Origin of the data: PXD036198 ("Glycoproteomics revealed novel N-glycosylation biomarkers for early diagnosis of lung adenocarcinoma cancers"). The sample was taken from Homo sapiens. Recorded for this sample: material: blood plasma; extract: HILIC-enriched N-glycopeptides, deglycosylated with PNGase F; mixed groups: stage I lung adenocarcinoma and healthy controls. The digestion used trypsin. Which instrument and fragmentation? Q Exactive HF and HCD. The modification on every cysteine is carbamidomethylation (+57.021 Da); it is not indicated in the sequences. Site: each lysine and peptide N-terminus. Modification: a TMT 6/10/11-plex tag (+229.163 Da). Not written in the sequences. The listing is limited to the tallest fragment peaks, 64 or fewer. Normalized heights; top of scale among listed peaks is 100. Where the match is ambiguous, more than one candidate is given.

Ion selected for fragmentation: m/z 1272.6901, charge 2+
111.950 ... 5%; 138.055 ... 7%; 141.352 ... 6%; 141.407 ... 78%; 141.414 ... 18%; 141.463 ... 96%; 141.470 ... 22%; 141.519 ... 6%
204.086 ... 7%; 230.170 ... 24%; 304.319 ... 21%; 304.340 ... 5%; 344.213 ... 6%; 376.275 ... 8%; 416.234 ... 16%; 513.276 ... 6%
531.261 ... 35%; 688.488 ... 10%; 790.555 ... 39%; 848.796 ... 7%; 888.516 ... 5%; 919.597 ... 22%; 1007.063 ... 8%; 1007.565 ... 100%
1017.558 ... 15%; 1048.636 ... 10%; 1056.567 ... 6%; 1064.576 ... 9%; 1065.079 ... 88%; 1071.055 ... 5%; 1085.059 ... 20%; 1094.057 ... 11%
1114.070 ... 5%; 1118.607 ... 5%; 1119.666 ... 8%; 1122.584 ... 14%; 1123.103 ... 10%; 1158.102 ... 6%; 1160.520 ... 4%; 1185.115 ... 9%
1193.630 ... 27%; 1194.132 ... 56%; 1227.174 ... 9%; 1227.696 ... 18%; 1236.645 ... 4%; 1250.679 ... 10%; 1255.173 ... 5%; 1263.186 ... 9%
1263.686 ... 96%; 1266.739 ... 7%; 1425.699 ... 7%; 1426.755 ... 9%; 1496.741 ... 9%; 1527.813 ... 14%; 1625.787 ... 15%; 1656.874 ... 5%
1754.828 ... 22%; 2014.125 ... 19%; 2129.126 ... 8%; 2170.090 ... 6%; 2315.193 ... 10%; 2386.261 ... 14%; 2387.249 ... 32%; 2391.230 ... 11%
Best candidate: ADDKETCFAEEGKK
Probability correct: 99%
Mods: only the fixed ones
Formula: C99[13C]16H186N22[15N]4O35S
Calculated monoisotopic mass: 2543.3713 Da
Error: -2.2 ppm
Bond coverage: 12 of 13
Taxon: Homo sapiens
Peak labels: cleaved tag at 230.170, y1 at 376.275, b2 at 416.234, b3 at 531.261, y3 at 790.555, b4 at 888.516, y4 at 919.597, y11^2+ at 1007.565, b5 at 1017.558, y5 at 1048.636, y12-NH3^2+ at 1056.567, y12^2+ at 1065.079, b13^2+ at 1085.059, y13-NH3^2+ at 1114.070, b6 at 1118.607, y6 at 1119.666, y13^2+ at 1122.584, precursor-H2O^2+ at 1263.686, y7 at 1266.739, b8 at 1425.699, y8 at 1426.755, b9 at 1496.741, y9 at 1527.813, b10 at 1625.787, y10 at 1656.874, b11 at 1754.828, y11 at 2014.125, y12 at 2129.126